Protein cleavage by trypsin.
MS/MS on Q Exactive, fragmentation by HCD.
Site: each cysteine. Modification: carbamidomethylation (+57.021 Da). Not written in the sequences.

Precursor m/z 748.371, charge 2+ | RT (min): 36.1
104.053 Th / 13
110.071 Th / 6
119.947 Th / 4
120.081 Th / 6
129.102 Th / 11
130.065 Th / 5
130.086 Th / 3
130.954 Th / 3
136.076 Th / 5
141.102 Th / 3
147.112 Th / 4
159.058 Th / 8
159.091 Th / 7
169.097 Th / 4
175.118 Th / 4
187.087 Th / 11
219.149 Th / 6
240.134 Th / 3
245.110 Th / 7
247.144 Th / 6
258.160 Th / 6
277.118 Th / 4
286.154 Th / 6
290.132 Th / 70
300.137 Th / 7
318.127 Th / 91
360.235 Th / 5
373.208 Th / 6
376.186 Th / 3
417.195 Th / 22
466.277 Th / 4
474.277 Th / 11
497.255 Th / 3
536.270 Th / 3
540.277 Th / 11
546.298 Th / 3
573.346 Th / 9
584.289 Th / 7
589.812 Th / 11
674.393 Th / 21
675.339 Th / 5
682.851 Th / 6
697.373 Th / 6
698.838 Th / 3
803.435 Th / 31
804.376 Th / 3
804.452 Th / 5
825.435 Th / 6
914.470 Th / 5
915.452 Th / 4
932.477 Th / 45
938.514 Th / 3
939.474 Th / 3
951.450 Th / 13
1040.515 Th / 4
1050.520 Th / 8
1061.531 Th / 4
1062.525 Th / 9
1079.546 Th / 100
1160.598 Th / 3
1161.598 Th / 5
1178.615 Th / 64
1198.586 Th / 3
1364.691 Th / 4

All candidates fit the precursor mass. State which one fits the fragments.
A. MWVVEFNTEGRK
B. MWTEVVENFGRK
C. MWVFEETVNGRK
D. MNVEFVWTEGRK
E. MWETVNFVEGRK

C
Count of matched b and y ions: 10 for A, 7 for B, 15 for C, 4 for D and 7 for E.

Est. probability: 99%
Peak assignments:
m/z 147.112: y(1)
m/z 360.235: y(3)
m/z 474.277: y(4)
m/z 573.346: y(5)
m/z 674.393: y(6)
m/z 803.435: y(7)
m/z 932.477: y(8)
m/z 1079.546: y(9)
m/z 540.277: y(9)^2+
m/z 1178.615: y(10)
m/z 589.812: y(10)^2+
m/z 1364.691: y(11)
m/z 682.851: y(11)^2+
m/z 318.127: b(2)
m/z 417.195: b(3)
m/z 129.102: y(1)-H2O
m/z 130.086: y(1)-NH3
m/z 914.470: y(8)-H2O
m/z 915.452: y(8)-NH3
m/z 1061.531: y(9)-H2O
m/z 1062.525: y(9)-NH3
m/z 1160.598: y(10)-H2O
m/z 1161.598: y(10)-NH3
m/z 290.132: a(2)
m/z 219.149: int. VF-CO
m/z 247.144: int. VF
m/z 258.160: int. WV-CO
m/z 277.118: int. FE
m/z 286.154: int. WV
m/z 376.186: int. VFE
m/z 104.053: immonium M
m/z 120.081: immonium F
m/z 159.091: immonium W